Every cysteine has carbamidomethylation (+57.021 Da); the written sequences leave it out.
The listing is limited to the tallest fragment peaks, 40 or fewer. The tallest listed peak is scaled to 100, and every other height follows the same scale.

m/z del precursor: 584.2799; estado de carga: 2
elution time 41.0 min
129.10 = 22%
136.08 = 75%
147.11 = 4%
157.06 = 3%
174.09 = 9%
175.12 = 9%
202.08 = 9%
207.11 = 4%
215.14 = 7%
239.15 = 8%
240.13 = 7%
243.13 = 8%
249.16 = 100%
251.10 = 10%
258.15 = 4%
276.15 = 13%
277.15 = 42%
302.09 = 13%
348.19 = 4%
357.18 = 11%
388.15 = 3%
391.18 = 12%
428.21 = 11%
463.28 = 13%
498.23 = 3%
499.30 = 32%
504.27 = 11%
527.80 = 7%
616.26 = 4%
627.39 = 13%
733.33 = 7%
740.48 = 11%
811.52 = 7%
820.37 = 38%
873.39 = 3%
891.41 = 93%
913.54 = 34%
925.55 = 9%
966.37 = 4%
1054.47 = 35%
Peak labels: 147.11 [y1 +K] | 276.15 [y2 +E] | 391.18 [y3 +D] | 504.27 [y4 +L] | 733.33 [y6 +ND] | 820.37 [y7 +S] | 891.41 [y8 +A] | 1054.47 [y9 +Y] | 277.15 [b2 +IY] | 348.19 [b3 +A] | 129.10 [y1-H2O] | 258.15 [y2-H2O] | 873.39 [y8-H2O] | 249.16 [a2] | 174.09 [internal SN-CO] | 202.08 [internal SN] | 388.15 [internal ASND] | 136.08 [immonium Y]
Candidate peptides: {"IYASNDLDEK": "very high, 99%"}
Monoisotopic mass: 1166.5455 Da
Mass error: -0.2 ppm
Intensity explained: 68%
Backbone bonds with an ion: 8 of 9
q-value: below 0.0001
Protein match: Nicotinate phosphoribosyltransferase (BSQ49_02685, A0A3Q8C8T5)

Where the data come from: Experimental condition: organism: Liquorilactobacillus hordei; strain: TMW 1.1822; material: whole culture cells; treatment: none (single culture); time: 10 hour; medium: water kefir medium. The protease used was trypsin. MS/MS on Q Exactive HF, fragmentation by HCD.